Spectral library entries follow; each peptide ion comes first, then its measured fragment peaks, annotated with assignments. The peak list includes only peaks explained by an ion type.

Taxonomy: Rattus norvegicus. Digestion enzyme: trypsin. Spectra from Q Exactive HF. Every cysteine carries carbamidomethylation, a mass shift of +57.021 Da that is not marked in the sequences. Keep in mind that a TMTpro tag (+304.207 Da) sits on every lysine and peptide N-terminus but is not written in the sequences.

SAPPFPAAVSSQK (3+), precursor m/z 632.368
120.081 4 imm F
141.102 8 int AP-CO
169.097 19 int AP
240.134 23 int PAA
305.214 6 intact tag
339.203 3 int PAAV
342.181 2 int PPF
392.247 7 b1
435.289 2 a2
445.273 3 b2-H2O
451.320 26 y1
463.284 41 b2
510.271 3 int PPFPA
560.337 22 b3
561.368 2 y2-H2O
562.351 5 y2-NH3
579.379 11 y2
581.308 2 int PPFPAA
649.381 1 y3-NH3
657.389 12 b4
666.411 18 y3
735.433 2 y4-H2O
736.418 2 y4-NH3
753.443 38 y4
776.463 19 a5
804.458 100 b5
852.511 8 y5
901.511 20 b6
923.548 5 y6
944.552 2 a7
972.547 12 b7
994.586 2 y7
1015.591 1 a8
1043.585 6 b8
1091.641 3 y8
Estimated confidence: 99%

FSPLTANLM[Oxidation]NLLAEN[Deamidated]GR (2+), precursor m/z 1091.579
120.081 6 imm F
175.119 16 y1
232.140 100 y2
305.215 22 intact tag
329.157 6 y3-H2O
347.167 24 y3
424.288 17 a1
452.283 40 b1
511.320 8 a2
539.315 41 b2
547.248 9 y5
721.459 6 a4
749.452 15 b4
850.498 13 b5
887.456 10 y8
921.537 11 b6
1035.580 16 b7
1148.665 12 b8
1197.623 9 y11-CH4SO
1268.658 8 y12-CH4SO
1369.708 13 y13-CH4SO
1458.833 7 b11-CH4SO
1579.844 34 y15-CH4SO
1643.840 9 y15
1666.878 26 y16-CH4SO
1730.882 10 y16
Estimated confidence: 99%